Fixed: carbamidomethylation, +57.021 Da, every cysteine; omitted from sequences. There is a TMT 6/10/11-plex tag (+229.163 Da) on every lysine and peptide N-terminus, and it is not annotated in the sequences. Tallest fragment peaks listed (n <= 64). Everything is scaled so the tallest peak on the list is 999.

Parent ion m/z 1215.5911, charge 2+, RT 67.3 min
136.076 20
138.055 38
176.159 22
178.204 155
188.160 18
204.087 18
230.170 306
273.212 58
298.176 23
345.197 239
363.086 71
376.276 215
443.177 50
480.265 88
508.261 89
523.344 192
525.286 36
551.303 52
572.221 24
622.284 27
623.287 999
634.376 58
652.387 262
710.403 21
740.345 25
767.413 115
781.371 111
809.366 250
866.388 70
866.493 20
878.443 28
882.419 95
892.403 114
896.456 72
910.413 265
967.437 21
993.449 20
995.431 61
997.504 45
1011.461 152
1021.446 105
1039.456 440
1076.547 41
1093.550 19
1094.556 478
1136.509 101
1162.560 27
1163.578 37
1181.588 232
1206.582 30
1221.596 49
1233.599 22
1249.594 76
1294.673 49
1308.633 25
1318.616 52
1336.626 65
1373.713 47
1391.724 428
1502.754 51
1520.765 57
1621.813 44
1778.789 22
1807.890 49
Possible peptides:
* DYDWTEPLSPTEDEFK [0.99]
Modified residues: only the fixed ones | Calculated mass: 2429.1680 Da | Error: -0.2 ppm | Explained intensity: 89% | Protein: Dipeptidyl peptidase 9 (Dpp9, Q8BVG4) | Position in protein: 464-479 | Order taken from the database: none
Fragment matches: {"imm(Y)": 136.076, "whole tag": 230.170, "int. PLS": 298.176, "b1": 345.197, "y1": 376.276, "int. PTED": 443.177, "a2": 480.265, "b2": 508.261, "y2": 523.344, "int. PTEDE": 572.221, "b3": 623.287, "y3-H2O": 634.376, "y3": 652.387, "y4": 767.413, "a4": 781.371, "b4": 809.366, "y5-H2O": 878.443, "a5": 882.419, "b5-H2O": 892.403, "y5": 896.456, "b5": 910.413, "y6": 997.504, "a6": 1011.461, "b6-H2O": 1021.446, "b6": 1039.456, "y7-H2O": 1076.547, "y7": 1094.556, "b7": 1136.509, "y8-H2O": 1163.578, "y8": 1181.588, "p-H2O++": 1206.582, "a8": 1221.596, "b8": 1249.594, "y9": 1294.673, "a9": 1308.633, "b9-H2O": 1318.616, "b9": 1336.626, "y10-H2O": 1373.713, "y10": 1391.724, "y11-H2O": 1502.754, "y11": 1520.765, "y12": 1621.813, "b13": 1778.789, "y13": 1807.890}

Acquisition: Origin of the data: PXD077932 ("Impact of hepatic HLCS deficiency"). Organism of origin: Mus musculus. Conditions of this sample: run type: fraction series; material: liver; genotype: Hlcs floxed; time: 24 h fasted; tmt mix: eGFP-injected control and iCre-injected Hlcs liver knockout; fraction: 19. Protease used: trypsin. The instrument in this experiment was Orbitrap Fusion Lumos; ions were fragmented by HCD.